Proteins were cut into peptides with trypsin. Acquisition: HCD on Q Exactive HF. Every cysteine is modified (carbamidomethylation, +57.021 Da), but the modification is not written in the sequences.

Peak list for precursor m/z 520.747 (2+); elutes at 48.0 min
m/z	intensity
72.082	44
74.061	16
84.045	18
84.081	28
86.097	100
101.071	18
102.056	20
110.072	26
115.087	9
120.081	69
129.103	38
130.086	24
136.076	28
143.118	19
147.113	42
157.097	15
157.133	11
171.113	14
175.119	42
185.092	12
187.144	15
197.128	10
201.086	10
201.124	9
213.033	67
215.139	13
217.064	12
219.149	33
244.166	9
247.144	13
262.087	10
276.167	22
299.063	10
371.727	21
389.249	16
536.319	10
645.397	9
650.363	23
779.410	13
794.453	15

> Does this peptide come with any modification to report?
Yes. Present: oxidation on M1.

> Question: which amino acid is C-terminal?
R, arginine.

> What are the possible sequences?
M(ox)NENFITR
Match probability: 0.99
Could also be: none

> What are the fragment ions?
74.061 [T immonium]; 84.045 [E-H2O immonium]; 86.097 [L/I immonium]; 102.056 [E immonium]; 120.081 [F immonium]; 175.119 [y1]; 262.087 [b2]; 276.167 [y2]; 389.249 [y3]; 536.319 [y4]; 650.363 [y5]; 779.410 [y6]

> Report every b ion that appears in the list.
b2.

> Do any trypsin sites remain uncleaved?
No site was missed.